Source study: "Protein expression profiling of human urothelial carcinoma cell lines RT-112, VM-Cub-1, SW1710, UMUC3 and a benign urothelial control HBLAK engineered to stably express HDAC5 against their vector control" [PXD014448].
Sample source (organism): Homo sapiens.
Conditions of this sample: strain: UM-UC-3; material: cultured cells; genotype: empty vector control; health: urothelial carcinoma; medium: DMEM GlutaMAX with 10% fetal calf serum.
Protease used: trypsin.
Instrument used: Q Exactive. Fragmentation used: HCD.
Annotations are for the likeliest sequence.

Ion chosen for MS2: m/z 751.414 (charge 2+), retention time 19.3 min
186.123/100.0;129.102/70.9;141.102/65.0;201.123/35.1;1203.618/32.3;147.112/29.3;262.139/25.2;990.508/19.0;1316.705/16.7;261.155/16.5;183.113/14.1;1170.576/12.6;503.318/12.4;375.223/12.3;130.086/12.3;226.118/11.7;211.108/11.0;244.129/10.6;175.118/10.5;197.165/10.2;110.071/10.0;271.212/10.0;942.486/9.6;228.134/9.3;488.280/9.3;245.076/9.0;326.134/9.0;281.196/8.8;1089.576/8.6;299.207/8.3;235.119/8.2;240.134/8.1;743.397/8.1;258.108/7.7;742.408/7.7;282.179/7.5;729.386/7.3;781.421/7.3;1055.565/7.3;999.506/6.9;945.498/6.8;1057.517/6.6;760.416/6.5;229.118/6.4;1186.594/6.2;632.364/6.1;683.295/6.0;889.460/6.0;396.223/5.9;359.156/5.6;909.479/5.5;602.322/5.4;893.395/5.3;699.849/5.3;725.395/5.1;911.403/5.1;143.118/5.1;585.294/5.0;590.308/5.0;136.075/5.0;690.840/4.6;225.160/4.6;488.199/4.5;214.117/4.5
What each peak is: y1-H2O = 129.10 | y1-NH3 = 130.09 | y1 = 147.11 | int VT-H2O = 183.11 | b1 = 186.12 | int VT = 201.12 | int NV = 214.12 | int LN = 228.13 | int ID = 229.12 | y2-H2O = 244.13 | int EQ = 258.11 | y2 = 262.14 | a2 = 271.21 | b2-H2O = 281.20 | b2-NH3 = 282.18 | b2 = 299.21 | int TEQ = 359.16 | y3 = 375.22 | b3-NH3 = 396.22 | int TEQE = 488.20 | y4 = 503.32 | y5 = 632.36 | b6 = 742.41 | y6-NH3 = 743.40 | y6 = 760.42 | y7 = 889.46 | y8 = 990.51 | b8 = 999.51 | y9 = 1089.58 | y10-NH3 = 1186.59 | y10 = 1203.62 | y11 = 1316.71
Candidate sequences:
  [Carbamidomethyl]-KLNVTEQEKIDK	strong, 85%
  K[Carbamidomethyl]LNVTEQEKIDK	very weak, 5%
The site of the modification is ambiguous.
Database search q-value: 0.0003
From protein: Alpha-enolase (ENO1, P06733)
Location: 81-92
Precursor neutral mass: 1500.813 Da
Residues the ladder does not order: none